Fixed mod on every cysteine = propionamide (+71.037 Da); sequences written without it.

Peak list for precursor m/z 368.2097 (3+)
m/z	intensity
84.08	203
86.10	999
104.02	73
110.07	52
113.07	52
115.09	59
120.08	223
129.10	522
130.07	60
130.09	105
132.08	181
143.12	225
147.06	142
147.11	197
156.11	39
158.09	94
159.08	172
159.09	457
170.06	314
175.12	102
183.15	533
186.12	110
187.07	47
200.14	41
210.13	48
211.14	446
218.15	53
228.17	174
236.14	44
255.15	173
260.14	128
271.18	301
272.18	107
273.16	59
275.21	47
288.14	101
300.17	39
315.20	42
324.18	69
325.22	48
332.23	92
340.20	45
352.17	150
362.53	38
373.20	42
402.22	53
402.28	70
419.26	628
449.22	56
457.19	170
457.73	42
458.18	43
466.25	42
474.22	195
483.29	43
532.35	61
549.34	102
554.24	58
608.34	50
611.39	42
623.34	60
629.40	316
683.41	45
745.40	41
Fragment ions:
| m/z | ion |
|---|---|
| 147.11 | y_1 +K |
| 275.21 | y_2 +K |
| 332.23 | y_3 +G |
| 419.26 | y_4 +S |
| 210.13 | y_4^2 |
| 532.35 | y_5 +L |
| 629.40 | y_6 +P |
| 315.20 | y_6^2 |
| 300.17 | b_2 +WL |
| 474.22 | b_3 +C |
| 129.10 | y_1-H2O |
| 130.09 | y_1-NH3 |
| 611.39 | y_6-H2O |
| 272.18 | a_2 |
| 362.53 | p-NH3^3 |
| 255.15 | internal SGK-H2O |
| 273.16 | internal SGK |
| 483.29 | internal PLSGK |
| 84.08 | imm(K-NH3) |
| 86.10 | imm(L/I) |
| 159.09 | imm(W) |
Candidate: WLCPLSGKK
Confidence: 0.99
Formula: C51H83N13O12S
Calculated mass: 1101.6005 Da
Intensity explained: 47%
Backbone bonds with an ion: 7 of 8
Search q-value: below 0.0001
Taxon: Homo sapiens
Observed mass: 1101.607 Da
Order not shown by the fragments: W1-L2

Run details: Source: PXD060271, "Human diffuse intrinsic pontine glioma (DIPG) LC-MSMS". The sample under study is from Homo sapiens. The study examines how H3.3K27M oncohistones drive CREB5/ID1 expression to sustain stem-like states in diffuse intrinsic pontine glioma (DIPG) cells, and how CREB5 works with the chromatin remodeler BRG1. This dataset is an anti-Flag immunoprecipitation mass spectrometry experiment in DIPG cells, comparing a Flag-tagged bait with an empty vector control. The proteins were cleaved with trypsin. MS/MS on Q Exactive HF, fragmentation by HCD.